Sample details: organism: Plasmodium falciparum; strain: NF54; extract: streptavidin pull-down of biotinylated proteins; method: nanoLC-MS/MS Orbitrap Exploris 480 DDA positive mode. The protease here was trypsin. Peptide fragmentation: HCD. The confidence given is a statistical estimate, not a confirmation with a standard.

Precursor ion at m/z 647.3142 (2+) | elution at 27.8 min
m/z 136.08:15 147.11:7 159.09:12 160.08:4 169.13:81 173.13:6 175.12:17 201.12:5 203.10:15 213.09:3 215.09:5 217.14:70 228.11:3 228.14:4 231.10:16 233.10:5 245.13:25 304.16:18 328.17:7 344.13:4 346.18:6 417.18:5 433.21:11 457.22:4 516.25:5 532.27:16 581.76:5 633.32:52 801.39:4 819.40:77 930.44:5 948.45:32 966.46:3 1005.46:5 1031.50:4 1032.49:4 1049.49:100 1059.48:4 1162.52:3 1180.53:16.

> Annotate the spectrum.
175.12: y1 +R, 304.16: y2 +E, 433.21: y3 +E, 532.27: y4 +V, 633.32: y5 +T, 819.40: y6 +W, 948.45: y7 +E, 1049.49: y8 +T, 1180.53: y9 +M, 245.13: b2 +LM, 346.18: b3 +T, 801.39: y6-H2O, 930.44: y7-H2O, 516.25: y8-H2O^2+, 1162.52: y9-H2O, 581.76: y9-H2O^2+, 328.17: b3-H2O, 457.22: b4-H2O, 217.14: a2, 173.13: internal-TV-CO, 201.12: internal-TV, 203.10: internal-TE-CO, 213.09: internal-TE-H2O, 215.09: internal-MT-H2O, 231.10: internal-TE, 233.10: internal-MT, 417.18: internal-TEW, 159.09: immonium W

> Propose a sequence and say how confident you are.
{"LMTEWTVEER": "99%"}

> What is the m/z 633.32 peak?
Ion y5 is the peak at m/z 633.32: the last 5 residues (TVEER), charge 1+.

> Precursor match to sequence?
The mass error is +5.2 ppm, as the calculated m/z is 647.3108.

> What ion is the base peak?
The peak at m/z 1049.49 belongs to y8, i.e. the last 8 residues (TEWTVEER), charge 1+.